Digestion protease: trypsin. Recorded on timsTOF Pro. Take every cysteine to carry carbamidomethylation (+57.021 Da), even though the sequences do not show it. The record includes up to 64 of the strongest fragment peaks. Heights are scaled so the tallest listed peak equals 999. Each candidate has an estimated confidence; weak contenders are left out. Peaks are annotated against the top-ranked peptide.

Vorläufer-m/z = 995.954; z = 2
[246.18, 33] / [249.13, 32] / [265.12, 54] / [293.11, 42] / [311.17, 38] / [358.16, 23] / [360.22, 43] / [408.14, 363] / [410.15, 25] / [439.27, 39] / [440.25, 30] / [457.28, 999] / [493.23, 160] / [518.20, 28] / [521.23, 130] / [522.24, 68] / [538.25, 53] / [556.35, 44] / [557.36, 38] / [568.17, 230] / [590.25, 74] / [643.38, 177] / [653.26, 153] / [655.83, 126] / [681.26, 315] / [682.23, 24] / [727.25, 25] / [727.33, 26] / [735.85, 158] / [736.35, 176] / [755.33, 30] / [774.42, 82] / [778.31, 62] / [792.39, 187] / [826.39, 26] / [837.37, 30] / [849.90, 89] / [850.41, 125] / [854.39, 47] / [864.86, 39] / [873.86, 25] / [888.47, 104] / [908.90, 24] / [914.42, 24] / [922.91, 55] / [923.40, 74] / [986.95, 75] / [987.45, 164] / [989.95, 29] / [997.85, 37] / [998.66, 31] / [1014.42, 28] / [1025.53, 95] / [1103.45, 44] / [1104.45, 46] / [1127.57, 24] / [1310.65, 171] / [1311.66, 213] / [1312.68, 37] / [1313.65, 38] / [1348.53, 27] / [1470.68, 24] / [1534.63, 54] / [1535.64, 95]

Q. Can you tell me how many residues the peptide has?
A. A total of 17 residues.

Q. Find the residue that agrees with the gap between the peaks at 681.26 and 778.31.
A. The gap amounts to 97.05; the matching residue is proline (P) at residue mass 97.05.

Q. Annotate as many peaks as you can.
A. 246.18 (y2+), 360.22 (y3+), 457.28 (y4+), 556.35 (y5+), 643.38 (y6+), 774.42 (y7+), 888.47 (y8+), 1025.53 (y9+), 1310.65 (y12+), 655.83 (y12++), 1470.68 (y13+), 735.85 (y13++), 792.39 (y14++), 849.90 (y15++), 914.42 (y16++), 293.11 (b2+), 408.14 (b3+), 521.23 (b4+), 681.26 (b5+), 778.31 (b6+), 1103.45 (b9+), 1348.53 (b11+), 1534.63 (b13+), 922.91 (b16++), 439.27 (y4-H2O+), 440.25 (y4-NH3+), 727.33 (y13-NH3++), 864.86 (b15-NH3++), 265.12 (a2+), 493.23 (a4+), 653.26 (a5+), 986.95 (parent-H2O++), 987.45 (parent-NH3++), 311.17 (VPN internal), 358.16 (EDI internal), 850.41 (y15++ M+1), 923.40 (b16++ M+1), 1104.45 (b9+ M+1), 1311.66 (y12+ M+1), 1535.64 (b13+ M+1)

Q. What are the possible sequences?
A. YEDICPSTHNMSVPNVK
Match confidence: very high
Competing matches: nothing close